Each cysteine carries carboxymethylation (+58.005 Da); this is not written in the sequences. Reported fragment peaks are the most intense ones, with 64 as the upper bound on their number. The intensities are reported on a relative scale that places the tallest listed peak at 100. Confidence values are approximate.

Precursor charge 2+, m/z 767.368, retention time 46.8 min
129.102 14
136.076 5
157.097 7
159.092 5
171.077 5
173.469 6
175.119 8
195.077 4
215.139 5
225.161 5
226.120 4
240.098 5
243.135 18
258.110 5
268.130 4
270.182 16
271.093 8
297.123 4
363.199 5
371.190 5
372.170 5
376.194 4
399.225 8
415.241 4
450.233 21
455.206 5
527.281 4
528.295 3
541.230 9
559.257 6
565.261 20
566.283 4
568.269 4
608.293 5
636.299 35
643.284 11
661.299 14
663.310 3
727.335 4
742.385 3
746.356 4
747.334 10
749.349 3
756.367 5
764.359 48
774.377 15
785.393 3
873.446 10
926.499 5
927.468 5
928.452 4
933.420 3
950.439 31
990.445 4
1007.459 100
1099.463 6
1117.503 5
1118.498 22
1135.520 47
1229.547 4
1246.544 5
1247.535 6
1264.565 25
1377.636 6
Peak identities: y1+ 175.119; y3+ 363.199; y4+ 450.233; y5+ 565.261; y6+ 636.299; y7+ 764.359; y8+ 950.439; y9+ 1007.459; y10+ 1135.520; y10++ 568.269; y11+ 1264.565; y12+ 1377.636; b2+ 157.097; b3+ 270.182; b4+ 399.225; b5+ 527.281; y7-NH3+ 747.334; y8-NH3+ 933.420; y10-H2O+ 1117.503; y10-NH3+ 1118.498; y10-H2O++ 559.257; y11-H2O+ 1246.544; y11-NH3+ 1247.535; a2+ 129.102; int. LE-CO 215.139; int. EQ-H2O 240.098; int. LE 243.135; int. EQ 258.110; int. QGW 372.170; Imm-W 159.092
Best hit: GVLEQGWQADSSTR
Confidence: secure, 99%
Modifications: none
Formula: C64H100N20O24
Share of listed intensity explained: 73%
Bond coverage: 11 of 13
Observed mass: 1532.721 Da
Order taken from the database: G1-V2, S12-T13

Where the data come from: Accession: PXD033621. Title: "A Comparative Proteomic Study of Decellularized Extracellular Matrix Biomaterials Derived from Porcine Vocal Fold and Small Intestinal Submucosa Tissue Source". Sample species: Sus scrofa. The sample: material: vocal fold; treatment: decellularized. Proteins were digested with trypsin. Spectra from Orbitrap Fusion.